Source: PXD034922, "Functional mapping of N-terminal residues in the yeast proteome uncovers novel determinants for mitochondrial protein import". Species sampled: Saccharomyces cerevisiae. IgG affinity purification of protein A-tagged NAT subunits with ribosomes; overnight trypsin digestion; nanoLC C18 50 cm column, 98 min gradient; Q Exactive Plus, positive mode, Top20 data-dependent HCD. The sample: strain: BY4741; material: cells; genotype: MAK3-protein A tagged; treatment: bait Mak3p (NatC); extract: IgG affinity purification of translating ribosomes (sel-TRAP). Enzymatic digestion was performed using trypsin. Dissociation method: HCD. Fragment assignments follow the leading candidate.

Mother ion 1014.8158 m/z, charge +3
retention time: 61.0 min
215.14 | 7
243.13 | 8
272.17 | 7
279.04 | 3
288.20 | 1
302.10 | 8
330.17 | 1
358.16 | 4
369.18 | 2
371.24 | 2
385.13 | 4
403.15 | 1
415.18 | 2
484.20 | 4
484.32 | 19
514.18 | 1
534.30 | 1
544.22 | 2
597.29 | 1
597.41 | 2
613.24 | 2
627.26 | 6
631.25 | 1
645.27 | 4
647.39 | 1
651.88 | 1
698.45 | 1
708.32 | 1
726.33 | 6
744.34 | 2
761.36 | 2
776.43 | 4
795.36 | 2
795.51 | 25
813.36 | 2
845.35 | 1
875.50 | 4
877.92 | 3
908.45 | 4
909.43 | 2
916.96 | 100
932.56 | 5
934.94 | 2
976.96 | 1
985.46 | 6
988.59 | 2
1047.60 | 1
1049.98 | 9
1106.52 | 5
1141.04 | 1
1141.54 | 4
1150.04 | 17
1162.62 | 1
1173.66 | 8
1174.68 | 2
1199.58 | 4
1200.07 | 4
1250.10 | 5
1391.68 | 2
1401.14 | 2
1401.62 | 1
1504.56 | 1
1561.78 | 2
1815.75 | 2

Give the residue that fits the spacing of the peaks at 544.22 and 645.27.
Gap: 101.05 | Match: threonine (T) | Residue mass: 101.05

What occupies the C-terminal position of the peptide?
R, that is, arginine.

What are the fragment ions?
a_2 at 215.14, b_2 at 243.13, y_2 at 288.20, EDG internal at 302.10, a_3 at 330.17, b_3 at 358.16, DGET internal at 403.15, b_4 at 415.18, y_4 at 484.32, b_5 at 544.22, y_5 at 597.41, b_6-H2O at 627.26, b_6 at 645.27, y_6 at 698.45, b_7-H2O at 726.33, b_7 at 744.34, y_7 at 795.51, b_8-H2O at 813.36, y_15²⁺ at 877.92, y_8 at 932.56, y_16²⁺ at 934.94, y_17-NH3²⁺ at 976.96, y_17²⁺ at 985.46, y_9 at 1047.60, y_18²⁺ at 1049.98, y_19²⁺ at 1106.52, y_20-H2O²⁺ at 1141.04, y_20-NH3²⁺ at 1141.54, y_20²⁺ at 1150.04, y_10 at 1162.62, y_21²⁺ at 1199.58, y_22²⁺ at 1250.10, y_12 at 1391.68

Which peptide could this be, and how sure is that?
LEDGETVSIETNSFENDDDHPTLPVLR
Assignment confidence: 99%